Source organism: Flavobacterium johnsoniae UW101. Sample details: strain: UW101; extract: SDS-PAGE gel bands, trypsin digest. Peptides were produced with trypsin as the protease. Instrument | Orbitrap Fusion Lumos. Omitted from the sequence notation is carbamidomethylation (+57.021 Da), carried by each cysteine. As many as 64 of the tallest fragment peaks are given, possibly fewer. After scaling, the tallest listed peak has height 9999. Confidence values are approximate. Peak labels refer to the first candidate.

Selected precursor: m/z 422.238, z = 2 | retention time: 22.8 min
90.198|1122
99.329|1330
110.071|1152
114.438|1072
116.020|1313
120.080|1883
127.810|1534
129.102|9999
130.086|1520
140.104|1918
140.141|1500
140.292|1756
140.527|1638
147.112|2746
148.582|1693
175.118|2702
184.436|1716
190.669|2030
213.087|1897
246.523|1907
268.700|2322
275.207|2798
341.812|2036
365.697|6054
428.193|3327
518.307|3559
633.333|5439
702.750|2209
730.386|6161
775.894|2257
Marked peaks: y1 = 147.11, y2 = 275.21, y4 = 518.31, y5 = 633.33, y6 = 730.39, y6++ = 365.70, y1-H2O = 129.10, y1-NH3 = 130.09
Candidates:
1) IPDGWKK (0.98)
Modified residues: none | Chemical formula: C40H62N10O10 | Bond coverage: 5 of 6 | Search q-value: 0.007 | Taxon: Flavobacterium johnsoniae | Order not fixed by the main ion series: G4-W5